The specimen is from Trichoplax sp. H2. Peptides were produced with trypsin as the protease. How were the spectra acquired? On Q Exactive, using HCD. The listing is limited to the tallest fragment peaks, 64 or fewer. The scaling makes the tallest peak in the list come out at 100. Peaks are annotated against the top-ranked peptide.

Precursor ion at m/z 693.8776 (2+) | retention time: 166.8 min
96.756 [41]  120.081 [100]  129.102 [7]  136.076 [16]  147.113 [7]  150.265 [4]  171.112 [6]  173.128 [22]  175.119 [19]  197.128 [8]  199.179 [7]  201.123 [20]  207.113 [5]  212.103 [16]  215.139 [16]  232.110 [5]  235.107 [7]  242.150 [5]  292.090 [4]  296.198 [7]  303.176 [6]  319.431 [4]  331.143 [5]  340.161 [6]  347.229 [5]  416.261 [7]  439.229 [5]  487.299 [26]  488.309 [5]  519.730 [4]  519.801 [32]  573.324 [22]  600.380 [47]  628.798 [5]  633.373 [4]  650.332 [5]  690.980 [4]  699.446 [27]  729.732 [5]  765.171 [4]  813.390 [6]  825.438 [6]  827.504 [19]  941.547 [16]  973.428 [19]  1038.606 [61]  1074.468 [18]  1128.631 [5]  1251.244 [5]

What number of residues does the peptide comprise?
Length: 12 residues.

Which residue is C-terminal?
Residue: arginine (R).

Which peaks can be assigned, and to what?
* 175.119 = y1
* 303.176 = y2
* 416.261 = y3
* 487.299 = y4
* 600.380 = y5
* 699.446 = y6
* 827.504 = y7
* 941.547 = y8
* 1038.606 = y9
* 519.801 = y9(2+)
* 235.107 = b2
* 331.143 = b3-H2O
* 207.113 = a2
* 212.103 = int NP
* 242.150 = int LQ
* 340.161 = int PNQ
* 439.229 = int PNQV
* 120.081 = imm(F)

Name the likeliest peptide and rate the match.
1) FSNPNQVIALQR, probability 99%
Probable co-eluting peptide: LSLTC[Carbamidomethyl]YTTSVDK/2 at m/z 694.34, with y1 147.113, b2 201.123, y6 650.332, y7 813.390, y8 973.428, y9 1074.468